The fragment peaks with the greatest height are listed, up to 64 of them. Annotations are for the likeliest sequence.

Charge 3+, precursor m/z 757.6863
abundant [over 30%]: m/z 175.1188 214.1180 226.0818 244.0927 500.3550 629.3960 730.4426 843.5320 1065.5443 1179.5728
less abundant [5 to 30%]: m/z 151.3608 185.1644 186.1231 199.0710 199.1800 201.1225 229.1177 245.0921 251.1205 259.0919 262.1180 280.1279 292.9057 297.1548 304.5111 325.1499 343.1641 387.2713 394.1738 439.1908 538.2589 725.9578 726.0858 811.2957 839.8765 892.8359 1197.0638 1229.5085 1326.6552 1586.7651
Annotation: y1 at 175.1188; int NV-CO at 186.1231; int VE-CO at 201.1225; int NV at 214.1180; b2-H2O at 226.0818; int VE at 229.1177; b2 at 244.0927; int EE at 259.0919; int FN at 262.1180; b3-H2O at 325.1499; b3 at 343.1641; y3 at 387.2713; b4-H2O at 439.1908; y4 at 500.3550; b5-H2O at 538.2589; y5 at 629.3960; y6 at 730.4426; y7 at 843.5320; y8 at 1065.5443; y9 at 1179.5728; y10 at 1326.6552
Ranking:
* ENVNVEEMFNC[Cysteinyl]ITELVLR | 90%
Calculated mass: 2270.0381 Da
Mass error: -0.5 ppm
Share of listed intensity explained: 76%
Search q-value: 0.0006
Protein: Ras-related protein Rab-35 (RAB35, Q15286)
Location: 153-170
Observed mass: 2270.037 Da
Residues whose order the peaks leave open: E1-N2, N4-M8, V16-L17

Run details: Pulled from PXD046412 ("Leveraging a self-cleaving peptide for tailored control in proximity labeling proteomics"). The sample comes from Homo sapiens. Recorded for this sample: material: cells; extract: streptavidin pull-down of biotinylated proteins. Cleavage enzyme: trypsin. Analysis was carried out on Q Exactive HF. The peak lists were processed by MaxQuant, which moves fragments of known charge to their 1+ m/z.